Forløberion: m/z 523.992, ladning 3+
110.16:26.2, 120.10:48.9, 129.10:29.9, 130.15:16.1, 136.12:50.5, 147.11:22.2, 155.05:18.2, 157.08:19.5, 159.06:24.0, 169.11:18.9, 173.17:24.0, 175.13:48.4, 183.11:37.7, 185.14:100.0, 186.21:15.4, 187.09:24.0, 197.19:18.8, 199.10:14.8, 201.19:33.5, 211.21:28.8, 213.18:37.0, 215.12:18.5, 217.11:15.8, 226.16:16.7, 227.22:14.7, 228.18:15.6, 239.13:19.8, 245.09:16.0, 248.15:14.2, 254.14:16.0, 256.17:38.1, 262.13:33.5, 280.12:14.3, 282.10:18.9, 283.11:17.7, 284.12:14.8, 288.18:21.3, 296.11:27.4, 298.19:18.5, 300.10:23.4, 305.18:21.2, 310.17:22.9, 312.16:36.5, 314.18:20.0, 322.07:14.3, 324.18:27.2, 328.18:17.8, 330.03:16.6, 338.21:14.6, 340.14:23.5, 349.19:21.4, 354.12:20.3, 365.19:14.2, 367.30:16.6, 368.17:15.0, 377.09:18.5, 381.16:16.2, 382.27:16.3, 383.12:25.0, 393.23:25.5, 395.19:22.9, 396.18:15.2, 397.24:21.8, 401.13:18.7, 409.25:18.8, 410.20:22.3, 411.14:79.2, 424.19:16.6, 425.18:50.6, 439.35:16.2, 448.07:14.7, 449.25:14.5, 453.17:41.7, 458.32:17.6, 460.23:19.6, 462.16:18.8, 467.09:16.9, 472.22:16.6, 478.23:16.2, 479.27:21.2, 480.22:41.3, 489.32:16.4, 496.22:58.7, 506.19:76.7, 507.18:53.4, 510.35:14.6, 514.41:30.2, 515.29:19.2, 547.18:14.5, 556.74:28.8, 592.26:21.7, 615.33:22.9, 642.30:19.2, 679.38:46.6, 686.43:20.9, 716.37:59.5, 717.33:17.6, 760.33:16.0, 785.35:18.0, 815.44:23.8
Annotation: 716.37 -> y(6), 175.13 -> y(1), 183.11 -> b(2)-18, 201.19 -> b(2), 514.41 -> y(4), 173.17 -> a(2), 815.44 -> y(7), 615.33 -> y(5), 288.18 -> y(2), 642.30 -> b(7) or b(13)^2+, 717.33 -> y(6) isotope, 472.22 -> b(5)
Peptide: LSAAEVALVTTLLLR
Certainty: 0.90
Could also be: none found
Formula: C71H128N18O21 | Monoisotopic mass: 1568.9501 Da | Intensity explained: 14% | Bonds covered: 8 of 14 | Observed mass: 1568.954 Da | Residues whose order the peaks leave open: L1-S2, A3-E5, V6-L8

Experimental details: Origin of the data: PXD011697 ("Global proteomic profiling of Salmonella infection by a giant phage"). Sample species: Salmonella phage SPN3US. Proteins were digested with trypsin. Instrument used: Orbitrap Fusion Lumos. Low-resolution MS/MS; allow 0.5 m/z on fragment masses.